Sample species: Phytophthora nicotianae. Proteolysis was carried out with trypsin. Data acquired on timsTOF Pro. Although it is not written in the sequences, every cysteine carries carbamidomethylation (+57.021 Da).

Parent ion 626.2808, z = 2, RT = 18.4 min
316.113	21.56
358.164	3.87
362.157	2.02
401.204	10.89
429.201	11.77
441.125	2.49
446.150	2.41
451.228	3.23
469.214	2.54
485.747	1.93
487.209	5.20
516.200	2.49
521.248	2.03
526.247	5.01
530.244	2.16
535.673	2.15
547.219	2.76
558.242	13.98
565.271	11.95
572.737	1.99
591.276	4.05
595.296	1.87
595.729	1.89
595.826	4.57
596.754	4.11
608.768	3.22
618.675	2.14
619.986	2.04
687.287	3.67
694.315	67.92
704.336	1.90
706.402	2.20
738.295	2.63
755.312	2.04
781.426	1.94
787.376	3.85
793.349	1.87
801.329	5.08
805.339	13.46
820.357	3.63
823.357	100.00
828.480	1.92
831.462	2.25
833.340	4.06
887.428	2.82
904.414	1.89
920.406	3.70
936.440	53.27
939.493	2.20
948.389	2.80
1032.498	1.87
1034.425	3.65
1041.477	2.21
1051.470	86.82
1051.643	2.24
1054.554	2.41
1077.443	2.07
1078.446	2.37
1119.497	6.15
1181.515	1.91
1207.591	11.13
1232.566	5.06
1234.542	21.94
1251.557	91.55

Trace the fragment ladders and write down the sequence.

The 2+ precursor ion, m/z 626.2808, has neutral mass 1250.547 Da.

Start at 19.018 (water plus a proton) and follow the y series from the C-terminus:
y ion 451.228: +432.210 = residues not identified by this step
y ion 565.271: +114.043 = N
y ion 694.315: +129.044 = E
y ion 823.357: +129.042 = E
y ion 936.440: +113.083 = L/I
y ion 1051.470: +115.030 = D
Intact peptide (MH+) less the final y ion: 200.08 = a gap (could be A + E, in either order)

b ladder as read from the N-terminus, with a proton (1.007) as the base:
b ion 316.113: +315.106 = a gap (could be E + W, in either order)
b ion 429.201: +113.088 = L/I
b ion 558.242: +129.041 = E
b ion 687.287: +129.045 = E
b ion 801.329: +114.042 = N
b ion 948.389: +147.060 = F
b ion 1077.443: +129.054 = E
How far from the last b ion to MH+ minus water? 156.10 = R

The steps fix (200.08 Da)DLEENFER, where a mass stands for residues that they leave open. Leu and Ile weigh the same, so both are written L.

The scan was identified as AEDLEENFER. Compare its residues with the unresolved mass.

200.08 = AE (calculated 200.080)
The whole peptide comes to 1250.542 Da, against 1250.547 measured.

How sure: 99%
Fragment assignments:
* 316.113 = b3
* 358.164 = EDL internal
* 401.204 = a4
* 429.201 = b4
* 451.228 = y3
* 526.247 = y8 2+
* 530.244 = a5
* 558.242 = b5
* 565.271 = y4
* 687.287 = b6
* 694.315 = y5
* 801.329 = b7
* 805.339 = y6-H2O
* 823.357 = y6
* 920.406 = a8
* 936.440 = y7
* 948.389 = b8
* 1034.425 = y8-NH3
* 1051.470 = y8
* 1077.443 = b9
* 1078.446 = b9 isotope
* 1251.557 = parent